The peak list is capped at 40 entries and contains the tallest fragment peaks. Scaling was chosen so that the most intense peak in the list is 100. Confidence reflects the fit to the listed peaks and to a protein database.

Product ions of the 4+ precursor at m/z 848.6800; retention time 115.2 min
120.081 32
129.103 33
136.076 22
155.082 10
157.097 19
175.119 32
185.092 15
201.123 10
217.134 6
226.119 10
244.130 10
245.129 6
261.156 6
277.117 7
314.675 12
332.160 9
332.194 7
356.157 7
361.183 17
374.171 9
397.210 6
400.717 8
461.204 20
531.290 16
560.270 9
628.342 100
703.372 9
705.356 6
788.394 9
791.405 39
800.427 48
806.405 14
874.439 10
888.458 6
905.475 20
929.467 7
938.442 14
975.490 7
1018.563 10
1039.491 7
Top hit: SPFEVYVDKSQGDASKVTAQGPGLEPSGNIANK via the M+1 peak
Match confidence: fairly confident, 90%
Also possible: none found
PTMs: none | Explained intensity: 43% | Cleavages seen: 9 of 32 | Protein: Filamin-A (FLNA, P21333) | Position in protein: 368-400 | Taxon: Homo sapiens
Annotation: imm F (120.081); y1-H2O (129.103); imm Y (136.076); a2 (157.097); b2 (185.092); y2-NH3 (244.130); y2 (261.156); b3 (332.160); y3 (332.194); int PSGN (356.157); int PFE (374.171); int PGLE (397.210); y8++ (400.717); b4 (461.204); b5 (560.270); y7 (703.372); y8 (800.427); y9 (929.467)

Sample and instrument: The biological source of the sample is Homo sapiens. Recorded for this sample: material: primary fibroblasts; treatment: untreated control; extract: nuclear protein fraction; method: LC-MS/MS Q Exactive, data-dependent, label-free. Proteins were cut into peptides with trypsin. Dissociation method: HCD.